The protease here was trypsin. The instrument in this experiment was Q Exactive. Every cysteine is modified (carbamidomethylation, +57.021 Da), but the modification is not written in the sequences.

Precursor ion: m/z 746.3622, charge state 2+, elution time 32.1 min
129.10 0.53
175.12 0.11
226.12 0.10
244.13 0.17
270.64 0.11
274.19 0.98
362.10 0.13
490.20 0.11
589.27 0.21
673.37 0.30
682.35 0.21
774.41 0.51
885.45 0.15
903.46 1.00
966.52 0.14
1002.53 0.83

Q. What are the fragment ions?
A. y8 at 903.46, y2 at 274.19, y9 at 1002.53, y7 at 774.41, y6 at 673.37, b5 at 589.27, internal DK at 244.13, y8-H2O at 885.45, b3 at 362.10, b4 at 490.20, y1 at 175.12

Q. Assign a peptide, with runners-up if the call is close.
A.
- MDDKVETGNIDVR (confidence 0.99)

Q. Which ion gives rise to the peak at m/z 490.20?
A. mz=490.20; ion=b4; description=the first 4 residues (MDDK), charge 1+

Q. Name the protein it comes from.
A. UPF0434 protein BruAb2_0341 (BruAb2_0341, Q579B2), residues 1 to 13.

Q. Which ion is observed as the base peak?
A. The identity of the m/z 903.46 peak is y8: the last 8 residues (ETGNIDVR), charge 1+.

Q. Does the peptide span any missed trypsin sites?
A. Cleavage was missed after K4, for a total of 1.